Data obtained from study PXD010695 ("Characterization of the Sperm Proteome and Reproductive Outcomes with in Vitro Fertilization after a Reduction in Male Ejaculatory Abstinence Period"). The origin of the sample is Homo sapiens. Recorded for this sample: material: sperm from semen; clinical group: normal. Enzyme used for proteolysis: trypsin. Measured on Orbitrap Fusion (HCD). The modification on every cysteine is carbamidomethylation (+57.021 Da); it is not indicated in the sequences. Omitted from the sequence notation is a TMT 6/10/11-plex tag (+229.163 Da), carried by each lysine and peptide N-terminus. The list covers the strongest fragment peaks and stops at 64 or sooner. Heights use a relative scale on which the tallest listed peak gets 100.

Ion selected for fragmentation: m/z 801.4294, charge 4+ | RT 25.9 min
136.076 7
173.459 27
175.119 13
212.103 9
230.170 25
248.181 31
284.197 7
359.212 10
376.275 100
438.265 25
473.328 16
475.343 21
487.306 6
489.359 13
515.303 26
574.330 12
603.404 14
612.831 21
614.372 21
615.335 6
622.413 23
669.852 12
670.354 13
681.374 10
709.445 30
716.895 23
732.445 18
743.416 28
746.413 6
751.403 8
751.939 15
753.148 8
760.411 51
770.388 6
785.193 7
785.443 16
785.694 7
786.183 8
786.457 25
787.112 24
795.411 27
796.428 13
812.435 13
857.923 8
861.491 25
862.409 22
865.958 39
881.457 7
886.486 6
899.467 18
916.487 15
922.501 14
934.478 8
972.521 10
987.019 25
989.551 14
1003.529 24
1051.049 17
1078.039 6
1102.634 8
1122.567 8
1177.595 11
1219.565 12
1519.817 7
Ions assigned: 376.275 is y1; 489.359 is y2; 603.404 is y3; 732.445 is y4; 861.491 is y5; 989.551 is y6; 1102.634 is y7; 681.374 is b8^2+; 716.895 is b9^2+; 1519.817 is b10; 760.411 is b10^2+; 865.958 is b12^2+; 922.501 is b13^2+; 987.019 is b14^2+; 1051.049 is b15^2+; 972.521 is y6-NH3; 1078.039 is y17-NH3^2+; 751.403 is b10-H2O^2+; 230.170 is tag ion
Matches:
1) LKNCGCLGASPNLEQLQEENLK: 0.90
Modifications: only the fixed ones | Molecular formula: C128[13C]12H235N34[15N]3O43S2 | Precursor mass error: -6.5 ppm | Explained intensity: 39% | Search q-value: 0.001 | Protein match: Arginine--tRNA ligase, cytoplasmic (RARS1, P54136) | Residues: 29-50 | Precursor neutral mass: 3201.688 Da